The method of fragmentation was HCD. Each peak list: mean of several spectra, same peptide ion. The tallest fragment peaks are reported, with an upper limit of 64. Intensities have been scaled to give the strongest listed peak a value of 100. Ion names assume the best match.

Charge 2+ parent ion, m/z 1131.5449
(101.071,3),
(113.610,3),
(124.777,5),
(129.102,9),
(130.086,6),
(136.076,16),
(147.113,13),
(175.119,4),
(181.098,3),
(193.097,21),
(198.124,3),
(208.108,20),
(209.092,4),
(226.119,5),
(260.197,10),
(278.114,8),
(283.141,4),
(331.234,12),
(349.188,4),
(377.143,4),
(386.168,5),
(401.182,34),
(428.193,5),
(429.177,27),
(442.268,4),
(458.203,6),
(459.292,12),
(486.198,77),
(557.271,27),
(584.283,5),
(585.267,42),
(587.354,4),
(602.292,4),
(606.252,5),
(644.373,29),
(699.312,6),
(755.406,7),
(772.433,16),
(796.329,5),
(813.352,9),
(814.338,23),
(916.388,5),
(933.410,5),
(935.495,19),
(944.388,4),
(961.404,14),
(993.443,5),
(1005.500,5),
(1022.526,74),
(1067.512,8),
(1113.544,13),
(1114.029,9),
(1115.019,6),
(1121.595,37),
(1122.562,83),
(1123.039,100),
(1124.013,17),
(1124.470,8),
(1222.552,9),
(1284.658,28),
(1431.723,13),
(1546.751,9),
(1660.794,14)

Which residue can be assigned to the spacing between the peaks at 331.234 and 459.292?
A gap of 128.058 fits glutamine (Q), residue mass 128.059.

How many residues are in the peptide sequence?
The peptide has 20 residues.

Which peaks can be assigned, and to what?
147.113: y1 +K
260.197: y2 +L
331.234: y3 +A
459.292: y4 +Q
587.354: y5 +Q
644.373: y6 +G
772.433: y7 +Q
935.495: y8 +Y
1022.526: y9 +S
1121.595: y10 +V
1284.658: y11 +Y
1431.723: y12 +F
1546.751: y13 +D
1660.794: y14 +N
1067.512: y19++
226.119: b2 +QP
283.141: b3 +G
602.292: b6 +YGV
129.102: y1-H2O
130.086: y1-NH3
442.268: y4-NH3
755.406: y7-NH3
1005.500: y9-NH3
208.108: b2-H2O
209.092: b2-NH3
428.193: b4-H2O
429.177: b4-NH3
486.198: b5-NH3
584.283: b6-H2O
585.267: b6-NH3
699.312: b7-NH3
813.352: b8-H2O
814.338: b8-NH3
961.404: b9-NH3
1124.470: b10-NH3
1222.552: b11-H2O
101.071: a1
198.124: a2
1123.039: precursor-NH3++
278.114: int. GYG
377.143: int. NDF
386.168: int. GVND
136.076: immonium Y

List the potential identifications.
QPGYGVNDFYVSYQGQQALK
Assignment confidence: 0.99

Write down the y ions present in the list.
y1, y2, y3, y4, y5, y6, y7, y8, y9, y10, y11, y12, y13, y14 and y19.